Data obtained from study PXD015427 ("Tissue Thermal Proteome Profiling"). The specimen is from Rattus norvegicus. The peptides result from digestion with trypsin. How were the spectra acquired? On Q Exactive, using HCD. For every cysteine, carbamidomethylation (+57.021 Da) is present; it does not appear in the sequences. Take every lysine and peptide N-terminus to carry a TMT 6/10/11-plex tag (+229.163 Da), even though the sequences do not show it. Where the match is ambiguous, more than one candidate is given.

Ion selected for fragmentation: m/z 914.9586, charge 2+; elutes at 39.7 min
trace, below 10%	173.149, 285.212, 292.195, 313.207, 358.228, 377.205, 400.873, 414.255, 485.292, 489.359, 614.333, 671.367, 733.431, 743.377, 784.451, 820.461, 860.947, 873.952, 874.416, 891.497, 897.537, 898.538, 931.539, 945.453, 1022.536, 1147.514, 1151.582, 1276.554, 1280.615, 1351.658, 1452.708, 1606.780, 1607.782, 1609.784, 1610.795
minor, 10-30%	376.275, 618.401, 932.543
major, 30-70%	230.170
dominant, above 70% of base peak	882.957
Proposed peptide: M(ox)TAEEMASDELK [very strong, 99%]
Modifications: oxidation on M1
Formula: C70[13C]8H131N15[15N]2O28S2
Theoretical neutral mass: 1827.9000 Da
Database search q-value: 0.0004
Observed mass: 1827.903 Da
Residues whose order the peaks leave open: none
Explained peaks:
mz,ion
230.170,tag ion
376.275,y1
377.205,b1
414.255,b2-CH4SO
485.292,b3-CH4SO
489.359,y2
614.333,b4-CH4SO
618.401,y3
733.431,y4
743.377,b5-CH4SO
820.461,y5
874.416,b6-CH4SO
882.957,parent-CH4SO++
891.497,y6
945.453,b7-CH4SO
1022.536,y7
1147.514,b9-CH4SO
1151.582,y8
1276.554,b10-CH4SO
1280.615,y9
1351.658,y10
1452.708,y11
Another precursor seems to contribute: GAAQNIIPASTGAAK (2+), giving b2 358.228, b5 671.367, b6 784.451, b7 897.537, y8 931.539